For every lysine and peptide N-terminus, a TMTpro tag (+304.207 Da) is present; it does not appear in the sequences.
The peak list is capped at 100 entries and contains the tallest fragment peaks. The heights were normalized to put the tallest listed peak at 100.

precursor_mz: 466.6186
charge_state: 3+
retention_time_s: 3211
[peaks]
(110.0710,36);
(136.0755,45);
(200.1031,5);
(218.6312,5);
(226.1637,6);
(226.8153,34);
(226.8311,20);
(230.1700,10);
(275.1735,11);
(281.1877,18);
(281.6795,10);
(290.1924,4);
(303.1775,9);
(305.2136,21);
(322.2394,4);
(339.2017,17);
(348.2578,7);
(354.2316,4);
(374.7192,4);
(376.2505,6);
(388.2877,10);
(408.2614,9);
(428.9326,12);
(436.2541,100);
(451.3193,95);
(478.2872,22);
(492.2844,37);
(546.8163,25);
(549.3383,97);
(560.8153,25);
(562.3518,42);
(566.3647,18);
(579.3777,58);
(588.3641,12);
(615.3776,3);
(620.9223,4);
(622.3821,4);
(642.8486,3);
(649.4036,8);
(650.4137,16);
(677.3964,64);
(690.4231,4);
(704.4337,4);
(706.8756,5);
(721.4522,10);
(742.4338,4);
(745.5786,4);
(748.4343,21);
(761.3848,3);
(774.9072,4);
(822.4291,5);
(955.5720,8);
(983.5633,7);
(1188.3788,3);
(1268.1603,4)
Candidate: MLQAAQK (almost certain)
Modified residues: only the fixed ones
Chemical formula: C49[13C]14H110N12[15N]4O16S
Calculated monoisotopic mass: 1396.8358 Da
Share of listed intensity explained: 55%
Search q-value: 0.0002
From protein: Imidazolonepropionase (hutI, Q6MJP9)
Location: 173-179
Taxon: Bdellovibrio bacteriovorus
Observed mass: 1396.834 Da
Residues the ladder does not order: none
Peaks accounted for: {"436.2541": "b1", "549.3383": "b2", "451.3193": "y1", "677.3964": "b3", "579.3777": "y2", "562.3518": "y2-NH3", "748.4343": "b4", "305.2136": "cleaved tag", "650.4137": "y3", "281.6795": "y2-NH3^2+", "721.4522": "y4", "408.2614": "a1", "649.4036": "a3", "226.1637": "y1^2+", "200.1031": "int QA", "290.1924": "y2^2+"}

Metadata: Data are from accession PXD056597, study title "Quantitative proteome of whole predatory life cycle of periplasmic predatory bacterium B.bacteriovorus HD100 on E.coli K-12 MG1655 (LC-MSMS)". Sample species: Bdellovibrio bacteriovorus HD100. Proteolytic enzyme: trypsin. MS used: Orbitrap Fusion Lumos.